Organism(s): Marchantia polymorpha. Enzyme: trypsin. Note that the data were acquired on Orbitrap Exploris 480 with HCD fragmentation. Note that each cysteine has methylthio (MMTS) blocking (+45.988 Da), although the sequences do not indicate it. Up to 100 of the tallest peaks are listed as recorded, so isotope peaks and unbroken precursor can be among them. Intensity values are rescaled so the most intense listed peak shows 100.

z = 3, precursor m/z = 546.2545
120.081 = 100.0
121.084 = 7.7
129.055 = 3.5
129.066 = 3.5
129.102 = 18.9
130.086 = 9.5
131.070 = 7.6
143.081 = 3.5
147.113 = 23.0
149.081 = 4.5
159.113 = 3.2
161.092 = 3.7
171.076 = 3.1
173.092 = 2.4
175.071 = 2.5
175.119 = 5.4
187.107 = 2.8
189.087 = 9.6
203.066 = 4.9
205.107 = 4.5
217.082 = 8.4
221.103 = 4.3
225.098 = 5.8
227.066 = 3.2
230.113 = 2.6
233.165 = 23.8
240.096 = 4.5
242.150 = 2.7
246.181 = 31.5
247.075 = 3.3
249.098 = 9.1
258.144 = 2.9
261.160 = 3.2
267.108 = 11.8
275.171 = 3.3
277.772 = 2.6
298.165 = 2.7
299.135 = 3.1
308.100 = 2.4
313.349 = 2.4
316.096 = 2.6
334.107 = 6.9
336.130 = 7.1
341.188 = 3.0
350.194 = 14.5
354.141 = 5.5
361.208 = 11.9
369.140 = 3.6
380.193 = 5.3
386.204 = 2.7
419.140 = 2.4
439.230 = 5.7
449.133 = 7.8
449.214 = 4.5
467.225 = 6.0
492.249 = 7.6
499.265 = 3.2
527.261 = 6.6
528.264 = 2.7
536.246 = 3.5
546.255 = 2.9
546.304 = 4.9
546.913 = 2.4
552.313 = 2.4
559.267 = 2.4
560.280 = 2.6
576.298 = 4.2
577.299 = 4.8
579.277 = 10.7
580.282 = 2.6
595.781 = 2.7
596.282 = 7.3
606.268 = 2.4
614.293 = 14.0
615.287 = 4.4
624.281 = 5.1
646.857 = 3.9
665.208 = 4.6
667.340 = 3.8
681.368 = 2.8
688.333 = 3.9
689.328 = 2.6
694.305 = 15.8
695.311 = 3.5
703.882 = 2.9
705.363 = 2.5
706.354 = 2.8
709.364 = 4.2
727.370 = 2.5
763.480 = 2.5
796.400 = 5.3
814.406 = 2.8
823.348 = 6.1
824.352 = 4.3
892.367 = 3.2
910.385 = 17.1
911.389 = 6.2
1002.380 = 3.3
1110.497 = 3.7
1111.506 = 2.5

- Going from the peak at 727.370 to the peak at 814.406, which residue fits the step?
  The peaks are 87.036 apart, matching serine (S) with residue mass 87.032.

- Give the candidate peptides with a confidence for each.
  FLEHSISEDSMDVK, 0.99

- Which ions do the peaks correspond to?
  120.08 [Imm-F]; 121.08 [Imm-F isotope]; 129.10 [y1-H2O+]; 130.09 [y1-NH3+]; 147.11 [y1+]; 175.07 [internal-DS-CO]; 189.09 [internal-SE-CO]; 203.07 [internal-DS]; 217.08 [internal-SE]; 225.10 [internal-HS]; 233.17 [a2+]; 246.18 [y2+]; 247.08 [internal-MD]; 249.10 [internal-EH-H2O]; 261.16 [b2+]; 267.11 [internal-EH]; 316.10 [internal-DSM-H2O]; 334.11 [internal-DSM]; 336.13 [internal-EHS-H2O]; 354.14 [internal-EHS]; 361.21 [y3+]; 380.19 [internal-LEH]; 419.14 [internal-SEDS]; 449.13 [internal-DSMD]; 467.23 [internal-LEHS]; 492.25 [y4+]; 499.27 [a4+]; 527.26 [b4+]; 528.26 [b4+ isotope]; 546.26 [precursor+++]; 579.28 [y5+]; 580.28 [y5+ isotope]; 596.28 [b5-H2O+]; 614.29 [b5+]; 624.28 [y11++]; 694.31 [y6+]; 695.31 [y6+ isotope]; 709.36 [b6-H2O+]; 727.37 [b6+]; 796.40 [b7-H2O+]; 814.41 [b7+]; 823.35 [y7+]; 824.35 [y7+ isotope]; 892.37 [y8-H2O+]; 910.39 [y8+]; 911.39 [y8+ isotope]; 1110.50 [y10+]; 1111.51 [y10+ isotope]